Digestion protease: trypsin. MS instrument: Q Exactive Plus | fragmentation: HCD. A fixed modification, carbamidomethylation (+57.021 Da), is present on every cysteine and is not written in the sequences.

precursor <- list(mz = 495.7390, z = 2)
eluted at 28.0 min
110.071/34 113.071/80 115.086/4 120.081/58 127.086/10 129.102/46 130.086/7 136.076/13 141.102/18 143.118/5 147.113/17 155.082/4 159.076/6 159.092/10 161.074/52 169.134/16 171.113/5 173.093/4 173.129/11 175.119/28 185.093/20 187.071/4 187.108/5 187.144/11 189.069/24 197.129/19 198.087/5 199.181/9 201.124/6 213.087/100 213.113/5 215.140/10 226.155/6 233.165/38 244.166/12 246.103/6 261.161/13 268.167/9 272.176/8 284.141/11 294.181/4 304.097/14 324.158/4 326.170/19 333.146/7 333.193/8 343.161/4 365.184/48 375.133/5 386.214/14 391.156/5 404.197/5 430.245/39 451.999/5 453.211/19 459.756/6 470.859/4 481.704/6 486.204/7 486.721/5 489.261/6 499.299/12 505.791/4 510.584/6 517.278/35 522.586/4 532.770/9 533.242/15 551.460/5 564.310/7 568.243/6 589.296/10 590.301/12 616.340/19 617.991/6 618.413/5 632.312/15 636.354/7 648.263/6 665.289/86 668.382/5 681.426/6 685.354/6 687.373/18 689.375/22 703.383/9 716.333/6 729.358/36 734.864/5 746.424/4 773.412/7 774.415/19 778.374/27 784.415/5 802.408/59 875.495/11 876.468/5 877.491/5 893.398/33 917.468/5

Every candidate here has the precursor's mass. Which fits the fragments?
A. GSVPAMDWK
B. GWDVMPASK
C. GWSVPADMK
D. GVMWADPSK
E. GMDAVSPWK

E fits best. The b and y ion matches total 2 for A, 1 for B, 1 for C, 1 for D and 9 for E.

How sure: 99%
Labelled peaks: 147.113 (y1) | 333.193 (y2) | 430.245 (y3) | 517.278 (y4) | 616.340 (y5) | 802.408 (y7) | 189.069 (b2) | 304.097 (b3) | 375.133 (b4) | 129.102 (y1-H2O) | 130.086 (y1-NH3) | 161.074 (a2) | 159.092 (imm(W))